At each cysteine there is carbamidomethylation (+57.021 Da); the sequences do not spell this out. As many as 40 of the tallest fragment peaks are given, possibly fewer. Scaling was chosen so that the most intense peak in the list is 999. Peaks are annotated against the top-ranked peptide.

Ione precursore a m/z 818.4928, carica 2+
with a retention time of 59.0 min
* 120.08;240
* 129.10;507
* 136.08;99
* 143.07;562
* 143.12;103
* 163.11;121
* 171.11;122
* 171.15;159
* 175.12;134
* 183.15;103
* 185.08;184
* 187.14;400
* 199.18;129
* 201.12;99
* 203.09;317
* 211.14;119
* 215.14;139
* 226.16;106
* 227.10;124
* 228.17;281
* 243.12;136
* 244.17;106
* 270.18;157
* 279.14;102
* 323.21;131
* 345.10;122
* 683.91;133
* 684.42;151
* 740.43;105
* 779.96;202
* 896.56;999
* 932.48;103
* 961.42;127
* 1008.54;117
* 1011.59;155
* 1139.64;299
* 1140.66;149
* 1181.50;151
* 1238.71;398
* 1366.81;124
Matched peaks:
a2 143.12
b2 171.11
y1 175.12
b3 270.18
y12 2+ 683.91
b7 740.43
y8 896.56
y9 1011.59
y10 1139.64
y11 1238.71
y12 1366.81
Best match: GIVKVQDPLEIVGLR
ID confidence: 0.99
Modified residues: none; Chemical formula: C74H130N20O21; Intensity explained: 34%; Observed mass: 1634.971 Da

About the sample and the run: Digested with trypsin. Instrument used: Q Exactive HF. Fragmentation used: HCD.